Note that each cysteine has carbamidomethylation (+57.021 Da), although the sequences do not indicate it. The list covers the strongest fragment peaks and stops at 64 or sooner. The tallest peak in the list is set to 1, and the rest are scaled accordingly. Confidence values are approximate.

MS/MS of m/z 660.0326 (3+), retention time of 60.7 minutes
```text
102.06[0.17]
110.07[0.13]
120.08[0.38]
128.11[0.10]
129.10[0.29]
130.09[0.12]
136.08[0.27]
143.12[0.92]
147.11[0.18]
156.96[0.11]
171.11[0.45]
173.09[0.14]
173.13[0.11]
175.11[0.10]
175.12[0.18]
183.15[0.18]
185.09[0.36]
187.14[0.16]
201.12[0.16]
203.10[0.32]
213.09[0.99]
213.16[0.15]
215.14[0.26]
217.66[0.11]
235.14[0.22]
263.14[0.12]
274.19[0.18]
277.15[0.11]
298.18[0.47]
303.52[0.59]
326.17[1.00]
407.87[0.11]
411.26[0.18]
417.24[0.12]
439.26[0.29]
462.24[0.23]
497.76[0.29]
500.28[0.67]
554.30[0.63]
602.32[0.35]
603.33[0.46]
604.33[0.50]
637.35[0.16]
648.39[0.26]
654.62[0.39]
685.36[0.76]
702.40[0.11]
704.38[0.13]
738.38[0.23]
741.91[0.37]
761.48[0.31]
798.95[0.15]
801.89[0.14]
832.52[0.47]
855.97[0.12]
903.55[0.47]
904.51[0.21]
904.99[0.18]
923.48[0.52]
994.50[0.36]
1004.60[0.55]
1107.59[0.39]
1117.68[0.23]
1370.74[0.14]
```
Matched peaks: 175.12 is y1 +R; 274.19 is y2 +V; 500.28 is y4 +PE; 637.35 is y5 +H; 738.38 is y6 +T; 923.48 is y8 +GQ; 462.24 is y8^2+; 994.50 is y9 +A; 497.76 is y9^2+; 1107.59 is y10 +L; 554.30 is y10^2+; 685.36 is y12^2+ +YV; 741.91 is y13^2+ +L; 855.97 is y15^2+ +DL; 603.33 is y16^3+ +P; 171.11 is b2 +AV; 143.12 is a2; 326.17 is int PDL; 439.26 is int PDLL; 602.32 is int PDLLY; 102.06 is imm E; 110.07 is imm H; 136.08 is imm Y
Leading candidate: AVPDLLYVLAGQTHPEVR (0.99)
Theoretical neutral mass: 1977.0684 Da | Error: +3.8 ppm | Explained intensity: 47% | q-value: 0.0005 | Precursor neutral mass: 1977.076 Da | Order not fixed by the main ion series: A1-V2, D4-L5, Y7-V8, G11-Q12, P15-E16

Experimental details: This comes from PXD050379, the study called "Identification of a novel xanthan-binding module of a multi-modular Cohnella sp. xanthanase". The sample originates from Cohnella sp. A xanthan-degrading Cohnella sp. isolate from spoiled food thickener was grown on LB, glucose mineral medium or xanthan mineral medium. Culture supernatant secretomes (three biological replicates per medium) were compared by label-free proteomics to find xanthan-induced enzymes, leading to the xanthanase CspXan9 and its novel CBM66 xanthan-binding module. Enzyme used for proteolysis: trypsin. Note that the data were acquired on Q Exactive HF with HCD fragmentation.